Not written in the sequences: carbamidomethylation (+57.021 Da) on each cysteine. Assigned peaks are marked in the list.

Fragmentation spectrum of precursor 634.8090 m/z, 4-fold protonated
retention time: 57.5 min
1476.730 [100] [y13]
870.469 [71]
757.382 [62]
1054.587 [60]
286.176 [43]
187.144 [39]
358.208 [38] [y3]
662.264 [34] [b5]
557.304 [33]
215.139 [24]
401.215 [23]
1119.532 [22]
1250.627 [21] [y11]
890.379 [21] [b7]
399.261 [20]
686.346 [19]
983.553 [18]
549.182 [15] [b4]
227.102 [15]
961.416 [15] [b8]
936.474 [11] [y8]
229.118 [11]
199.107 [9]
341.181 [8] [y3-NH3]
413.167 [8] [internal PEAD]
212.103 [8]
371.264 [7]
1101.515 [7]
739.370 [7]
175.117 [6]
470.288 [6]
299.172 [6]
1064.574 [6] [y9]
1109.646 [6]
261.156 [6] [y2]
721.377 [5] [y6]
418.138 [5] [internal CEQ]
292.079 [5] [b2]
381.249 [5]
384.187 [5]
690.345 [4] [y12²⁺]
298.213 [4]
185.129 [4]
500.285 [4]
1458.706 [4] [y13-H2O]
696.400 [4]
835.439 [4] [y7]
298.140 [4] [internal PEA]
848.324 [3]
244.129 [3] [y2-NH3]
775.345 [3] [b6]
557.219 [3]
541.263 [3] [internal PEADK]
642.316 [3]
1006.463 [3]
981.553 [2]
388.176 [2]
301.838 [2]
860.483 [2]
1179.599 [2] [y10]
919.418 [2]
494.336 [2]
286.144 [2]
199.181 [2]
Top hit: MCEQILDAVPEADKTNYSLPNK (prob. 99%)
Modified residues: only the fixed ones
Elemental formula: C108H174N28O38S2
Precursor mass error: +3.3 ppm
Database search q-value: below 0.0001
Species: Sordaria macrospora
Measured neutral mass: 2535.207 Da
Residues the ladder does not order: M1-C2, E3-Q4, Y17-L19, N21-K22

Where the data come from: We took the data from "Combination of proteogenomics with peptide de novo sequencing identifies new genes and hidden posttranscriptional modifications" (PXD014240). The sample derives from Sordaria macrospora. The sample: strain: R19027 (wild type); genotype: wild type; genome: PRJNA391581; material: mycelium; time: 7 days; medium: BMM liquid medium; method: trypsin digestion, pH 8. The proteins underwent trypsin digestion.